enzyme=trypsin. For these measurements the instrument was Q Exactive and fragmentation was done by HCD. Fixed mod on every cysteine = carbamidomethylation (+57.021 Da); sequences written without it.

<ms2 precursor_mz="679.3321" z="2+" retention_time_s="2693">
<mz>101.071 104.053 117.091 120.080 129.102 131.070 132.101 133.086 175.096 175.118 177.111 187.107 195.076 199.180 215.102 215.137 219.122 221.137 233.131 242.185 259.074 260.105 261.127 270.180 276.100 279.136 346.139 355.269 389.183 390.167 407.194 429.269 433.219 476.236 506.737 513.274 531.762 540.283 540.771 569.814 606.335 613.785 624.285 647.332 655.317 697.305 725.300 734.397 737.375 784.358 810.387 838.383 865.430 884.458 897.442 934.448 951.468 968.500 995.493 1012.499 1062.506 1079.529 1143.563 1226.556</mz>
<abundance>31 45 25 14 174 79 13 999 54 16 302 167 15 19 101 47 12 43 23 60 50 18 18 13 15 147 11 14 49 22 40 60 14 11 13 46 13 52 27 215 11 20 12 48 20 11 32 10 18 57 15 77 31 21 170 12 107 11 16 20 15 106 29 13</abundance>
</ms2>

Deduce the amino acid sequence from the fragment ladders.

Precursor m/z = 679.3321, charge = 2+, neutral mass = 1356.650 Da.

y ladder, read from the C-terminal end, beginning with water plus a proton (19.018):
y1 132.101: +113.083 = L/I
y2 279.136: +147.035 = M(+15.99)
y3 407.194: +128.058 = Q
y? 884.458: +477.264 = a stretch of undetermined residues
y? 1143.563: +259.105 = possibly C(+57.02) + V, or M + Q (order not shown)
Remainder from the last y ion to MH+: 214.09 = possibly D + V (order not shown)

Beginning at a proton (1.007), read the b ions from the N-terminus:
b2 215.102: +214.095 = possibly D + V (order not shown)
b3 346.139: +131.037 = M
b? 725.300: +379.161 = a stretch of undetermined residues
b? 838.383: +113.083 = L/I
b? 951.468: +113.085 = L/I
b? 1079.529: +128.061 = Q
b? 1226.556: +147.027 = M(+15.99)
Delta (MH+ - H2O - last b): 113.09 = L/I

From b 346.139, y 884.458 and the neutral mass: 128.07 = Q
From b 725.300, y 884.458 and the neutral mass: 251.09 = possibly H + N (order not shown)

Reading, N- to C-terminus: <gap 214.095>MQ<gap 251.09>LLQM[+15.9949]L (unresolved stretches are given as masses). L is written for L/I.

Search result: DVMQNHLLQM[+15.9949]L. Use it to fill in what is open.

214.095 Da is DV, whose residues add up to 214.095.
251.09 Da is NH, whose residues add up to 251.102.
The peptide's calculated mass is 1356.653 Da.

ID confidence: 99%
Annotated peaks:
101.071 → immonium Q
104.053 → immonium M
132.101 → y(1)
187.107 → a(2)
215.102 → b(2)
215.137 → y(2)-CH4SO
261.127 → y(2)-H2O
279.136 → y(2)
346.139 → b(3)
389.183 → y(3)-H2O
390.167 → y(3)-NH3
407.194 → y(3)
476.236 → b(8)²⁺
613.785 → b(10)²⁺
647.332 → prec-CH4SO²⁺
697.305 → a(6)
725.300 → b(6)
810.387 → a(7)
838.383 → b(7)
884.458 → y(7)
934.448 → b(8)-NH3
951.468 → b(8)
995.493 → y(8)-NH3
1062.506 → b(9)-NH3
1079.529 → b(9)
1143.563 → y(9)
1226.556 → b(10)